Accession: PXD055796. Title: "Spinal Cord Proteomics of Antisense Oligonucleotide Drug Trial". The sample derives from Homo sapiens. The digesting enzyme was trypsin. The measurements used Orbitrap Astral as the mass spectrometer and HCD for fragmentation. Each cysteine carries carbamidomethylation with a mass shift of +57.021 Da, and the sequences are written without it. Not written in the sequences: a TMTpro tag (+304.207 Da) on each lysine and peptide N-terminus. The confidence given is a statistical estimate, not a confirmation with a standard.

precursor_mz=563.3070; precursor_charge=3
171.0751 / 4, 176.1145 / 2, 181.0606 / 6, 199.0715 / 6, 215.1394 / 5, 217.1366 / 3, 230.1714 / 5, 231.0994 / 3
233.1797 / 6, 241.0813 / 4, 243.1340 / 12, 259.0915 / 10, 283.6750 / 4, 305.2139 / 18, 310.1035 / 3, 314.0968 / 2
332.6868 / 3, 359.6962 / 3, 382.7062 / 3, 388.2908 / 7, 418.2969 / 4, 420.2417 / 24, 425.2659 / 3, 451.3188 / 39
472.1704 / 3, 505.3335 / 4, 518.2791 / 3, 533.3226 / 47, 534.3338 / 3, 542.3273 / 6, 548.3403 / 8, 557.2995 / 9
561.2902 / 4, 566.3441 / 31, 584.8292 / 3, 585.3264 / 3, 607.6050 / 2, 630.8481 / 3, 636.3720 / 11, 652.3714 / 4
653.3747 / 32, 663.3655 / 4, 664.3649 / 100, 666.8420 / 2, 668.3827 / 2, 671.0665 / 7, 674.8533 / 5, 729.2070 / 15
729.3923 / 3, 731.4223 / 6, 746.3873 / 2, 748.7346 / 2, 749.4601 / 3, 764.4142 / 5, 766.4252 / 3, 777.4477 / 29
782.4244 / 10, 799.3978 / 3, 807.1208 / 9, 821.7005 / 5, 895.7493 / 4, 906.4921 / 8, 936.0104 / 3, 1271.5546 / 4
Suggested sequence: DLMLEESDK
Posterior probability: 0.99
PTMs: only the fixed ones
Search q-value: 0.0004
Protein match: DnaJ homolog subfamily C member 12 (DNAJC12, Q9UKB3)
Species: Homo sapiens
Precursor neutral mass: 1686.899 Da
Explained peaks: b3 (664.3649) | b2 (533.3226) | y1 (451.3188) | y3 (653.3747) | y2 (566.3441) | b4 (777.4477) | b1 (420.2417) | intact tag (305.2139) | internal-LE (243.1340) | a3 (636.3720) | internal-EE (259.0915) | y4 (782.4244) | p-H2O 3+ (557.2995) | y2-H2O (548.3403) | b5 (906.4921) | y4-H2O (764.4142) | internal-LE-CO (215.1394) | y2 2+ (283.6750) | a2 (505.3335) | internal-EE-H2O (241.0813) | y4-H2O 2+ (382.7062)